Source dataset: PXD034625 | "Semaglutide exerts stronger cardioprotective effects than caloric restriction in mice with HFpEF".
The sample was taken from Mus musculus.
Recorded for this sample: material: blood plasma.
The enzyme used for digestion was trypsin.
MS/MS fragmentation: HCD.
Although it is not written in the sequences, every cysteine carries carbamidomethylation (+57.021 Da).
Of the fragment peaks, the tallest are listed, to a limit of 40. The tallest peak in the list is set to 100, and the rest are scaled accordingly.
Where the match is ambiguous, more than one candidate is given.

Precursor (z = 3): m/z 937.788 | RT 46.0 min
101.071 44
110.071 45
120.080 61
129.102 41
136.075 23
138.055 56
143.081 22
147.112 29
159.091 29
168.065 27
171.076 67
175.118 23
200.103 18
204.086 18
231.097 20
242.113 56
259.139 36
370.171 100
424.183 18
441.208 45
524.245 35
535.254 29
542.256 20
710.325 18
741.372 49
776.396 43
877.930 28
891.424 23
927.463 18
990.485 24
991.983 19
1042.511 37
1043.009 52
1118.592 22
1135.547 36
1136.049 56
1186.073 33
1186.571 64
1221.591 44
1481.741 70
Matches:
  [+26.0157]-SGAQATWTEVSWPHEKVDGALCLDK - 80%
  something else - 20%
Peak assignments: y1 +K at 147.112, y4 +CLD at 535.254, y7 +GAL at 776.396, y8 +D at 891.424, y9 +V at 990.485, y10 +K at 1118.592, y13 +PHE at 1481.741, y13^2+ at 741.372, y15^2+ +SW at 877.930, y16^2+ +V at 927.463, y17^2+ +E at 991.983, y18^2+ +T at 1042.511, y19^2+ +W at 1135.547, y20^2+ +T at 1186.073, y21^2+ +A at 1221.591, b2 +[+26.0157]-SG at 171.076, b3 +A at 242.113, b4 +Q at 370.171, b5 +A at 441.208, b6 +T at 542.256, y1-H2O at 129.102, b5-NH3 at 424.183, b6-H2O at 524.245, b7-H2O at 710.325, a2 at 143.081, AQ internal at 200.103, TE internal at 231.097, immonium Q at 101.071, immonium H at 110.071, immonium W at 159.091, y18^2+ iso1 at 1043.009, y19^2+ iso1 at 1136.049, y20^2+ iso1 at 1186.571